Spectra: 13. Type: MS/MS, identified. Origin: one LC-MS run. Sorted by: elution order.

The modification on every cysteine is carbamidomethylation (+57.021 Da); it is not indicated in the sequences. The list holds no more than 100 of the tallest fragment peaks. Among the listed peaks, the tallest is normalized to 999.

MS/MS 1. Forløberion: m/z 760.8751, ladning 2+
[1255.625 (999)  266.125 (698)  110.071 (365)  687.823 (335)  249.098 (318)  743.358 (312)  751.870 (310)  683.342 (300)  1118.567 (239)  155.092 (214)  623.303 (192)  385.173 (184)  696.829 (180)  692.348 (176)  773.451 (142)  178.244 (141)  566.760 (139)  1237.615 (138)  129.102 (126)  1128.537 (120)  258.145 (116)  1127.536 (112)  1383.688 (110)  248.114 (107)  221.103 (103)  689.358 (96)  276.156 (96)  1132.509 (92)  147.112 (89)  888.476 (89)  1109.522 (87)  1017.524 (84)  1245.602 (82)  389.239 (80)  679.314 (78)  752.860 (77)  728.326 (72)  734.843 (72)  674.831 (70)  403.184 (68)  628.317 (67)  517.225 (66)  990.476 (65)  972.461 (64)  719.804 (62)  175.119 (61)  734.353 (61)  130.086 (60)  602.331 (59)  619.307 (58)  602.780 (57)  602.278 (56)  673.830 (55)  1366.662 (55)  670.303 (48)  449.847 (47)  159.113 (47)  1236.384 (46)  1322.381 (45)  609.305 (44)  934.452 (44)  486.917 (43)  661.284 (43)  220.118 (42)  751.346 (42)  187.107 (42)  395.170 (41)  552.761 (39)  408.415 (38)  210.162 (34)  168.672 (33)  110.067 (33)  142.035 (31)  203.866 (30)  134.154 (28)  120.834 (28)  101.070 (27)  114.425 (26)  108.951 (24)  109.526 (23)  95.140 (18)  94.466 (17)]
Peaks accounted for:
147.112 y1 +K
276.156 y2 +E
389.239 y3 +L
773.451 y6 +REV
888.476 y7 +D
1017.524 y8 +E
1118.567 y9 +T
1255.625 y10 +H
628.317 y10^2
1383.688 y11 +Q
692.348 y11^2
266.125 b2 +HQ
403.184 b3 +H
517.225 b8^2
1132.509 b9 +V
566.760 b9^2
1245.602 b10 +L
623.303 b10^2
687.823 b11^2 +E
129.102 y1-H2O
130.086 y1-NH3
258.145 y2-H2O
1237.615 y10-H2O
619.307 y10-H2O^2
1366.662 y11-NH3
683.342 y11-H2O^2
248.114 b2-H2O
249.098 b2-NH3
385.173 b3-H2O
679.314 b11-NH3^2
751.870 precursor-H2O^2
101.070 immonium Q
110.071 immonium H
Possible peptides:
- HQHTEDREVLEK, 0.99
Calculated monoisotopic mass: 1519.7379 Da | Precursor neutral mass: 1519.736 Da | Order not fixed by the main ion series: R7-E8

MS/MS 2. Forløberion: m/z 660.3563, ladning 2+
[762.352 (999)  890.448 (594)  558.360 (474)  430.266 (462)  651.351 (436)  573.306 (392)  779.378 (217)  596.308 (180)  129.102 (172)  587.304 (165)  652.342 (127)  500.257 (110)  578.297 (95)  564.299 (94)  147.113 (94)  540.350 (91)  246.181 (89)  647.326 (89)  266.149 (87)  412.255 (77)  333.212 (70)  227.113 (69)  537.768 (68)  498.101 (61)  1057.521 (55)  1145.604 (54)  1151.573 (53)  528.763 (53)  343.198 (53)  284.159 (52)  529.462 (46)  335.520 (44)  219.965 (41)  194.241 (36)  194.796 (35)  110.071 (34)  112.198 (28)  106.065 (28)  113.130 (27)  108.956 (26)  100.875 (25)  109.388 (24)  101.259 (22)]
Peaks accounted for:
147.113 y1 +K
246.181 y2 +V
333.212 y3 +S
430.266 y4 +P
558.360 y5 +K
500.257 b4
647.326 b5 +F
762.352 b6 +D
890.448 b7 +K
537.768 b9^2 +PS
587.304 b10^2 +V
129.102 y1-H2O
412.255 y4-H2O
540.350 y5-H2O
227.113 b2-NH3
528.763 b9-H2O^2
578.297 b10-H2O^2
651.351 precursor-H2O^2
266.149 PSV-H2O internal
284.159 PSV internal
Possible peptides:
- SRQQFDKPSVK, 0.99
Calculated monoisotopic mass: 1318.6993 Da | Protein's organism: Prevotella intermedia | Precursor neutral mass: 1318.698 Da | Order not fixed by the main ion series: S1-Q4

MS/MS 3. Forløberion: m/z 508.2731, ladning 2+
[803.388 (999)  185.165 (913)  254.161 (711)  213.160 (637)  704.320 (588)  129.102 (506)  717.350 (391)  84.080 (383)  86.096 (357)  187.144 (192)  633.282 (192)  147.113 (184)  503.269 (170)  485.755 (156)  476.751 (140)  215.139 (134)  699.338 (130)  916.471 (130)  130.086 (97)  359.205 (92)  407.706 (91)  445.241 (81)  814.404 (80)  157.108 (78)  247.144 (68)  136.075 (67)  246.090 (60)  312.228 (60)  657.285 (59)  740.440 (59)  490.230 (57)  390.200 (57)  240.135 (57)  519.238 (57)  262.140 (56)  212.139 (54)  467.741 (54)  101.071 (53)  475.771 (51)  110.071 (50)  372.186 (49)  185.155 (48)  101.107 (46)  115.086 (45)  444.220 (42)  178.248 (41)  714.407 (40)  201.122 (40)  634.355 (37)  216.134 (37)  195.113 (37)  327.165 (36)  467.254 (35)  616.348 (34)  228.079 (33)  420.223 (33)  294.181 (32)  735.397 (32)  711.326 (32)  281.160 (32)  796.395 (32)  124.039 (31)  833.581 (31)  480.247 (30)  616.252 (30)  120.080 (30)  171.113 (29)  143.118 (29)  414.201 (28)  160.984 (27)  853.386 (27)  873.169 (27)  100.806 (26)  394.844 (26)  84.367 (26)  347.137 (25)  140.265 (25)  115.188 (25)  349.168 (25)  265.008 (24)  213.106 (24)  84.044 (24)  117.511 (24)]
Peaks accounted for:
147.113 y1 +K
262.140 y2 +D
390.200 y3 +Q
519.238 y4 +E
633.282 y5 +N
704.320 y6 +A
803.388 y7 +V
916.471 y8 +L
213.160 b2 +VL
312.228 b3 +V
129.102 y1-H2O
130.086 y1-NH3
372.186 y3-H2O
616.252 y5-NH3
185.165 a2
143.118 VA-CO internal
171.113 VA internal
414.201 VANE internal
84.044 immonium E-H2O
84.080 immonium K-NH3
86.096 immonium L/I
101.071 immonium Q
101.107 immonium K
Possible peptides:
- VLVANEQDK, 0.99
Calculated monoisotopic mass: 1014.5346 Da | Precursor neutral mass: 1014.532 Da | Order not fixed by the main ion series: none

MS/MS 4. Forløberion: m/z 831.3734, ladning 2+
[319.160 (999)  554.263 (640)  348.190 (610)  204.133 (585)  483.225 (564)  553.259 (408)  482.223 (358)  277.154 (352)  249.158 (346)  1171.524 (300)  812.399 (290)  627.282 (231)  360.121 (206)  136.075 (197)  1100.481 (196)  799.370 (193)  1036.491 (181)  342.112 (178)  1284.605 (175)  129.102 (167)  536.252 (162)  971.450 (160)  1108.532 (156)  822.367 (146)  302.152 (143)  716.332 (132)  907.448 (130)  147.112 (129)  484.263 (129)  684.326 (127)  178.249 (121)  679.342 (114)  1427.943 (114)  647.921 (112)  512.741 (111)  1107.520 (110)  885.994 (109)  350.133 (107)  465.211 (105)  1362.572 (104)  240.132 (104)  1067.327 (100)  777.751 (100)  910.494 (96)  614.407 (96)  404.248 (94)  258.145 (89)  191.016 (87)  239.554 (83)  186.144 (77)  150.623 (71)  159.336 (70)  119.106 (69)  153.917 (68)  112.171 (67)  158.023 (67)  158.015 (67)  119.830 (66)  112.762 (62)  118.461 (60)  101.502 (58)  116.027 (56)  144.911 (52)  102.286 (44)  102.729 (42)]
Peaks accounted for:
147.112 y1 +K
404.248 y3 +KE
679.342 y5 +QM(ox)
971.450 y7 +YE
1100.481 y8 +E
1171.524 y9 +A
1284.605 y10 +L
716.332 y11^2 +M(ox)
129.102 y1-H2O
258.145 y2-H2O
907.448 y7-CH4SO
1036.491 y8-CH4SO
1107.520 y9-CH4SO
684.326 y11-CH4SO^2
360.121 b3-H2O
350.133 a3
799.370 precursor-CH4SO^2
822.367 precursor-H2O^2
136.075 immonium Y
Possible peptides:
- ETM(ox)LAEYEQM(ox)KEK, 0.99
Calculated monoisotopic mass: 1660.7324 Da | Precursor neutral mass: 1660.732 Da | Order not fixed by the main ion series: E1-T2, Y7-E8, Q9-M10, K11-E12

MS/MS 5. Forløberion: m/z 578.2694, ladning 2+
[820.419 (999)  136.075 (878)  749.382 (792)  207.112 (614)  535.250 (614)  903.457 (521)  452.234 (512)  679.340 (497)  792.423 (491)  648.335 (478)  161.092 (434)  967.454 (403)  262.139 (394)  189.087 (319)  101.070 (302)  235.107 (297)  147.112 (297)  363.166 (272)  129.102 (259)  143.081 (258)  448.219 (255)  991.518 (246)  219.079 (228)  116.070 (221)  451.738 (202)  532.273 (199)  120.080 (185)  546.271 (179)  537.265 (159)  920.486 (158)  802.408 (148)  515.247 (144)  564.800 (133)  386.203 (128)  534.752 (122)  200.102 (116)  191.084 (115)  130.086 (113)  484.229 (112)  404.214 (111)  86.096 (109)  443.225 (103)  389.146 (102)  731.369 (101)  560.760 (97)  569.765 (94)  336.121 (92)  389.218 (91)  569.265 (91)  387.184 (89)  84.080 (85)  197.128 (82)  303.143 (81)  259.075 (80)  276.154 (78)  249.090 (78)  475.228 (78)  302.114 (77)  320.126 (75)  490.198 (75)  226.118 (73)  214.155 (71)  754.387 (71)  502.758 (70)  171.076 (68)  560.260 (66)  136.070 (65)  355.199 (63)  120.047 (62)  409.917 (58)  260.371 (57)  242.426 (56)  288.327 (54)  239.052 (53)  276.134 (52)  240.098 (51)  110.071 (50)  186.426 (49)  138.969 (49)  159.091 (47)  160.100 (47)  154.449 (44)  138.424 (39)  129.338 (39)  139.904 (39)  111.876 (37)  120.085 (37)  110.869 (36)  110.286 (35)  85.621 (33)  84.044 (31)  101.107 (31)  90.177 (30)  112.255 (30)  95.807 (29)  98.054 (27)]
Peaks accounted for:
147.112 y1 +K
262.139 y2 +D
448.219 y3 +W
535.250 y4 +S
648.335 y5 +L
749.382 y6 +T
820.419 y7 +A
967.454 y8 +M(ox)
484.229 y8^2
534.752 y9^2 +T
189.087 b2 +ST
336.121 b3 +M(ox)
129.102 y1-H2O
130.086 y1-NH3
731.369 y6-H2O
802.408 y7-H2O
903.457 y8-CH4SO
452.234 y8-CH4SO^2
475.228 y8-H2O^2
502.758 y9-CH4SO^2
171.076 b2-H2O
389.146 b4-H2O
490.198 b5-H2O
161.092 a2
546.271 precursor-CH4SO^2
569.265 precursor-H2O^2
302.114 TM(ox)A-H2O internal
320.126 TM(ox)A internal
84.080 immonium K-NH3
86.096 immonium L/I
101.107 immonium K
159.091 immonium W
569.765 precursor-H2O^2 isotope
Possible peptides:
- STM(ox)ATLSWDK, 0.99
Calculated monoisotopic mass: 1154.5278 Da | Precursor neutral mass: 1154.524 Da | Order not fixed by the main ion series: none
Probable co-eluting peptide: YAQLFQQEK (2+, m/z 577.79): b2 235.107, y2 276.154, b3 363.166, y3 404.214, y4 532.273, y5 679.340, y6 792.423, y7 920.486, y8 991.518

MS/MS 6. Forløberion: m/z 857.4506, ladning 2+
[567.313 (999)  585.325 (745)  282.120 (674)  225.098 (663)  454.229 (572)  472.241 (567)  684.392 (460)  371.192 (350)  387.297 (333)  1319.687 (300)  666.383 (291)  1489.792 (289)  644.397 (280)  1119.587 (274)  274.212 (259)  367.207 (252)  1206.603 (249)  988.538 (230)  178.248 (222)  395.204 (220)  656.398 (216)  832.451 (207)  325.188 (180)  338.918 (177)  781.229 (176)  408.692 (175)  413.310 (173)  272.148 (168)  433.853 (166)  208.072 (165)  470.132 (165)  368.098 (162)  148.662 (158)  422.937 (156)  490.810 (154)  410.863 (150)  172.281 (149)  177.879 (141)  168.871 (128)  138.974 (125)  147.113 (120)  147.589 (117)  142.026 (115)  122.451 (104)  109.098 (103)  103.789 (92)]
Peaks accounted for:
147.113 y1 +K
832.451 y8
988.538 y10 +GV
1119.587 y11 +M
1206.603 y12 +S
1319.687 y13 +L
1489.792 y15 +GI
225.098 b2 +SH
282.120 b3 +G
395.204 b4 +I
367.207 a4
Possible peptides:
- SHGILSMGVGQSSLNVK, 0.99
Calculated monoisotopic mass: 1712.8880 Da | Precursor neutral mass: 1712.887 Da | Order not fixed by the main ion series: S1-H2, G8-V9, G10-V16

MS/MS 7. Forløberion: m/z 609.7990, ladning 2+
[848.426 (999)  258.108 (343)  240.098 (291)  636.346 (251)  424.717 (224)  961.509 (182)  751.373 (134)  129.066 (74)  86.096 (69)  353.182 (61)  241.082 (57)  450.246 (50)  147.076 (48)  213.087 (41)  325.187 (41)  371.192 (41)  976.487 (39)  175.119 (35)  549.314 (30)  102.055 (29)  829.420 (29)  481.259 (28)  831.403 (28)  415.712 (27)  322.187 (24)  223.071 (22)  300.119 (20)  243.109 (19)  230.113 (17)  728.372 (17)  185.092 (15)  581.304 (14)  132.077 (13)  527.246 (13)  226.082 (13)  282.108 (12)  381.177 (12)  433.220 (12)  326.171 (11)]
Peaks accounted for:
175.119 y1 +R
581.304 y5
728.372 y6 +F
829.420 y7 +T
976.487 y8 +F
243.109 b2 +NQ
226.082 b2-NH3
Possible peptides:
- NQFTFYSGVR, 0.90
Calculated monoisotopic mass: 1217.5829 Da | Precursor neutral mass: 1217.583 Da | Order not fixed by the main ion series: N1-Q2, Y6-V9
Probable co-eluting peptide: EQLPDSVQFR (2+, m/z 609.81): b2 258.108, y2 322.187, b3 371.192, y3 450.246, y4 549.314, y5 636.346, y6 751.373, y7 848.426, y8 961.509

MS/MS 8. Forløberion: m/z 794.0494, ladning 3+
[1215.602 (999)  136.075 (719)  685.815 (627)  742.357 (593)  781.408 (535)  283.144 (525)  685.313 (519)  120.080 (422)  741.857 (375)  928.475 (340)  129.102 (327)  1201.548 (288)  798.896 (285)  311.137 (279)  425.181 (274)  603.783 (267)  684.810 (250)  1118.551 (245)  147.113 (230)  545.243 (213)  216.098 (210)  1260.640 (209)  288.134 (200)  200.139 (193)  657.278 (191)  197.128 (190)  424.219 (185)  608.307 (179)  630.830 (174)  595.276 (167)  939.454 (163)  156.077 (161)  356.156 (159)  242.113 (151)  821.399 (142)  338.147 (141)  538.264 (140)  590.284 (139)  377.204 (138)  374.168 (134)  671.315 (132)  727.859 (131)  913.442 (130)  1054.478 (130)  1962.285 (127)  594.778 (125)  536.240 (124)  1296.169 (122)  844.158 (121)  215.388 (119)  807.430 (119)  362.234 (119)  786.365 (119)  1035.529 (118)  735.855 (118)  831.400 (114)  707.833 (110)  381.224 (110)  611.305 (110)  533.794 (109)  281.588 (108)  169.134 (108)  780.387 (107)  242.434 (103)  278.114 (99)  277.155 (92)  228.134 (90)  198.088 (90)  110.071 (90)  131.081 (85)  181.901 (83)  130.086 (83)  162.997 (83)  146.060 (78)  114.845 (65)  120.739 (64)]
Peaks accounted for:
147.113 y1 +K
424.219 y3 +NY
939.454 y8
1054.478 y9 +D
1201.548 y10 +F
311.137 b2 +FY
425.181 b3 +N
538.264 b4 +I
129.102 y1-H2O
130.086 y1-NH3
913.442 y16-NH3^2
283.144 a2
120.080 immonium F
136.075 immonium Y
Possible peptides:
- FYNIIDGKEVFDTNNSVNYK, 0.90
Calculated monoisotopic mass: 2379.1383 Da | Precursor neutral mass: 2379.126 Da | Order not fixed by the main ion series: F1-Y2, I5-V10, T13-V17, N18-Y19

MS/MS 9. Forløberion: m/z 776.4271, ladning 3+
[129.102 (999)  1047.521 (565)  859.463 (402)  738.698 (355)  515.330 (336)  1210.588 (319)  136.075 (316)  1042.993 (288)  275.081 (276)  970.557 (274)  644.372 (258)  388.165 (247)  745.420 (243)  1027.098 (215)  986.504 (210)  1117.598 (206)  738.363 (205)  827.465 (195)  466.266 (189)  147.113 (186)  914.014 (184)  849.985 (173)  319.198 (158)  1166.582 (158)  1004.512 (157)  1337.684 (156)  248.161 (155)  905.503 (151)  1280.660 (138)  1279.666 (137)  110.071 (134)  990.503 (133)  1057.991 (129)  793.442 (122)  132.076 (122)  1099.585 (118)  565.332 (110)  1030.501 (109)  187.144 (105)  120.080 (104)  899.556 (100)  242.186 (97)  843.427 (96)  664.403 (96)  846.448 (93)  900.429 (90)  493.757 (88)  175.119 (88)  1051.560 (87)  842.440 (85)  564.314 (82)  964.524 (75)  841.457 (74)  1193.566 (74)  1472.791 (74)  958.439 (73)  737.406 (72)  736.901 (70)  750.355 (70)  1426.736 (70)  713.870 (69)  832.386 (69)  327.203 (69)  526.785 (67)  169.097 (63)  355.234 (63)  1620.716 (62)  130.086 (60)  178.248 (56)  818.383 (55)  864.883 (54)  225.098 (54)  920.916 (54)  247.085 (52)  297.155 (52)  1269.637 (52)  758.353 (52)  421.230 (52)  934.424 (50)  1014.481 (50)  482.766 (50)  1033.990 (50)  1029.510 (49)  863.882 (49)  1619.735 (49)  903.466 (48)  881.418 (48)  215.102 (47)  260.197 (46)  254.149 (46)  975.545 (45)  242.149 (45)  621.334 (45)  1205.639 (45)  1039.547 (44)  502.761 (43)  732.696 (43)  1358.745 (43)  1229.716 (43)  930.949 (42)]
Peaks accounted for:
147.113 y1 +K
319.198 y3 +TA
899.556 y8
1229.716 y11 +SDK
1358.745 y12 +E
1472.791 y13 +N
736.901 y13^2
793.442 y14^2 +L
849.985 y15^2 +L
914.014 y16^2 +Q
970.557 y17^2 +L
1027.098 y18^2 +L
275.081 b2 +NC
388.165 b3 +L
129.102 y1-H2O
130.086 y1-NH3
905.503 y16-NH3^2
247.085 a2
737.406 y13^2 isotope
Possible peptides:
- NCLLQLLNESDKPIKEITAK, 0.99
Calculated monoisotopic mass: 2326.2566 Da | Precursor neutral mass: 2326.259 Da | Order not fixed by the main ion series: N1-C2, S10-K12, P13-I17, T18-A19
Probable co-eluting peptide: VDVLHGPQGTLYGMNTEGGLIR (3+, m/z 776.40): y1 175.119, b2 215.102, y5 515.330, b5 564.314, b6 621.334, y6 644.372, y7 745.420, b8 846.448, y8 859.463, b9 903.466, y9 990.503, b10 1004.512, y10 1047.521, b11 1117.598, y11 1210.588, b12 1280.660, b13 1337.684

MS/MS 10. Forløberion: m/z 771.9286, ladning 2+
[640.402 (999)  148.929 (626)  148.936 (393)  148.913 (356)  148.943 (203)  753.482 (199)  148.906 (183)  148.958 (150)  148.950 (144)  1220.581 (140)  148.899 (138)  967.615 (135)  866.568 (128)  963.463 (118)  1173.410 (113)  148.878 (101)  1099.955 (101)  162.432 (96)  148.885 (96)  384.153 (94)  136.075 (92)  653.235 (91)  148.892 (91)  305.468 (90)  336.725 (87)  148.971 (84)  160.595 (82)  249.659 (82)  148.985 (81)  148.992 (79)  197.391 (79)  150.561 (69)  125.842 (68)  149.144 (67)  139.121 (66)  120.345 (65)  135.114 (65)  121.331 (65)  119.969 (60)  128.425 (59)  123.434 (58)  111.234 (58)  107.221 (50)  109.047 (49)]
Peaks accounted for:
640.402 y6
753.482 y7 +L
866.568 y8 +L
967.615 y9 +T
Possible peptides:
- ANENFTLLPPSIVK, 0.90
Calculated monoisotopic mass: 1541.8453 Da | Precursor neutral mass: 1541.843 Da | Order not fixed by the main ion series: A1-F5, P9-K14

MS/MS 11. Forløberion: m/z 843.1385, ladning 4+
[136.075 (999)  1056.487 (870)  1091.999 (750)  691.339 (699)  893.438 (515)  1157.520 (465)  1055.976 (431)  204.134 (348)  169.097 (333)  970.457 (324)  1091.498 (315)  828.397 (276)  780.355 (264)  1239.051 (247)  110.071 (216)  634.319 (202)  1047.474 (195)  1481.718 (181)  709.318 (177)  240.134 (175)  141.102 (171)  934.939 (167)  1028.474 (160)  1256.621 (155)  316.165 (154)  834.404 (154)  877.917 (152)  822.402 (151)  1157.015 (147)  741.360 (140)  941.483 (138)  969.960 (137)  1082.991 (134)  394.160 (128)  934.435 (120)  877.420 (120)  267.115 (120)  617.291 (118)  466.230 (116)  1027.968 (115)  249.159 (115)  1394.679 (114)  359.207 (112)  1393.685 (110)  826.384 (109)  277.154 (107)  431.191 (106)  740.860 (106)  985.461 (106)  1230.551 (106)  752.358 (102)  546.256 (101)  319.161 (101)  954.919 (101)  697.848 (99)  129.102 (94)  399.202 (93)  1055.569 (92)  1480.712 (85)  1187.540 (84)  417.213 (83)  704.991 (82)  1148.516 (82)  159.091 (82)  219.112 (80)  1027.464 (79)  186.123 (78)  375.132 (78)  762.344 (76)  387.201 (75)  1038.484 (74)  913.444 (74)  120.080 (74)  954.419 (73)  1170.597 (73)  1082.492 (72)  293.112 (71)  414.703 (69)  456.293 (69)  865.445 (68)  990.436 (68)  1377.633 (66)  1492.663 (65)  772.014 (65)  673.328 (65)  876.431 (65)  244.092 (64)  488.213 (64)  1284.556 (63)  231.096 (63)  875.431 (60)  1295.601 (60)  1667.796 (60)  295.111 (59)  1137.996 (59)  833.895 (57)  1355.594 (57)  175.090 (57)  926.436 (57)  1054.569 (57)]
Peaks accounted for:
204.134 y2 +GK
319.161 y3 +D
466.230 y4 +F
634.319 y6 +PA
691.339 y7 +G
828.397 y8 +H
414.703 y8^2
941.483 y9 +L
1054.569 y10 +I
1256.621 y12 +SD
1393.685 y13 +H
1480.712 y14 +S
740.860 y14^2
833.895 y15^2 +W
877.420 y16^2 +S
934.435 y17^2 +N
969.960 y18^2 +A
1027.464 y19^2 +D
1055.976 y20^2 +G
1091.498 y21^2 +A
1157.015 y22^2 +M
169.097 b2 +AP
240.134 b3 +A
387.201 b4 +F
617.291 b6 +TE
780.355 b7 +Y
893.438 b8 +L
1187.540 b10 +YM
129.102 y1-H2O
186.123 y2-H2O
673.328 y7-H2O
1047.474 y20-NH3^2
1082.492 y21-H2O^2
1082.991 y21-NH3^2
762.344 b7-H2O
875.431 b8-H2O
1038.484 b9-H2O
141.102 a2
359.207 a4
752.358 a7
865.445 a8
219.112 AF internal
231.096 TE internal
244.092 AGD internal
249.159 YL-CO internal
267.115 YM-CO internal
277.154 YL internal
293.112 EY internal
295.111 YM internal
316.165 PAF internal
375.132 MAGD internal
394.160 TEY internal
417.213 PAFT internal
431.191 PAFD internal
488.213 PAFDG internal
546.256 PAFTE internal
709.318 PAFTEY internal
110.071 immonium H
120.080 immonium F
136.075 immonium Y
159.091 immonium W
741.360 y14^2 isotope
834.404 y15^2 isotope
876.431 b8-H2O isotope
877.917 y16^2 isotope
934.939 y17^2 isotope
970.457 y18^2 isotope
1027.968 y19^2 isotope
1028.474 y19^2 2nd isotope
1055.569 y10 isotope
1056.487 y20^2 isotope
1091.999 y21^2 isotope
1157.520 y22^2 isotope
1394.679 y13 isotope
1481.718 y14 isotope
Possible peptides:
- APAFTEYLYMAGDANSWSHSDILHGPAFDGK at M+1, 0.90
Calculated monoisotopic mass: 3367.5244 Da | Precursor neutral mass: 3368.525 Da (M+1 peak) | Order not fixed by the main ion series: A1-P2, T5-E6, S20-D21, P26-A27, G30-K31

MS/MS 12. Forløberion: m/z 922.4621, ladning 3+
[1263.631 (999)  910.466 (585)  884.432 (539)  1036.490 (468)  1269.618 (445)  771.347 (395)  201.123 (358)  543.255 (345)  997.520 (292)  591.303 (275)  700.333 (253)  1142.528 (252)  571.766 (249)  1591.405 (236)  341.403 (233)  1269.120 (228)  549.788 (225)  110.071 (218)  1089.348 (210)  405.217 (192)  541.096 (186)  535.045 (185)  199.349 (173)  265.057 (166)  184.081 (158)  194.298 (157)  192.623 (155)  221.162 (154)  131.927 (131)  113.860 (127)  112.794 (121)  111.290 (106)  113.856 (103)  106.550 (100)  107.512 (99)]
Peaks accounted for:
700.333 y6
910.466 y8 +PL
1263.631 y12
543.255 b4
771.347 b6 +PM
884.432 b7 +L
997.520 b8 +L
549.788 b9^2 +T
591.303 b10-H2O^2
110.071 immonium H
Possible peptides:
- HYELPMLLTTTTTPAANPLFGGYEK, 0.90
Calculated monoisotopic mass: 2764.3782 Da | Precursor neutral mass: 2764.364 Da | Order not fixed by the main ion series: H1-L4, P5-M6, P14-N17, P18-L19, F20-K25

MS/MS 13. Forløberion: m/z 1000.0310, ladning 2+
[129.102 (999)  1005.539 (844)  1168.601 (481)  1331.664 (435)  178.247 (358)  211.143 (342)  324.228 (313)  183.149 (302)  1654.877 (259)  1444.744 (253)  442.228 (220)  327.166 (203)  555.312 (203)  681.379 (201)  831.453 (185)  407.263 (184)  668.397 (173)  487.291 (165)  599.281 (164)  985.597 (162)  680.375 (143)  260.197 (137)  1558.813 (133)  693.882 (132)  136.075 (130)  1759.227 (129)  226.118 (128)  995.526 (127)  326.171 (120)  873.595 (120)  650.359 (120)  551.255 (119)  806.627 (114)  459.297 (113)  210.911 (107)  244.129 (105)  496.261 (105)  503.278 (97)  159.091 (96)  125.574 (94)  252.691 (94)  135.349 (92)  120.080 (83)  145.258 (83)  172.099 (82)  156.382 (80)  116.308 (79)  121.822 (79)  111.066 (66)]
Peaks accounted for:
260.197 y2 +IK
407.263 y3 +F
680.375 y5 +SW
1005.539 y8 +PLD
503.278 y8^2
1168.601 y9 +Y
1331.664 y10 +Y
1444.744 y11 +L
1654.877 y13 +PI
442.228 b4
555.312 b5 +I
668.397 b6 +L
831.453 b7 +Y
129.102 y1-H2O
327.166 b3-H2O
183.149 PI-CO internal
211.143 PI internal
244.129 DK internal
324.228 PIL internal
326.171 PLD internal
487.291 PILY internal
599.281 PLDSW internal
120.080 immonium F
136.075 immonium Y
159.091 immonium W
Possible peptides:
- TDKPILYYPLDSWFIK, 0.99
Calculated monoisotopic mass: 1998.0503 Da | Protein's organism: Prevotella intermedia | Precursor neutral mass: 1998.047 Da | Order not fixed by the main ion series: T1-K3, P9-D11, S12-W13, I15-K16

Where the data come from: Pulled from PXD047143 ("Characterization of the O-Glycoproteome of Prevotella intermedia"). The sample under study is from Prevotella intermedia ATCC 25611 = DSM 20706. Sample conditions: strain: ATCC 25611. The sample was digested using trypsin. Acquisition was done on Orbitrap Fusion Lumos.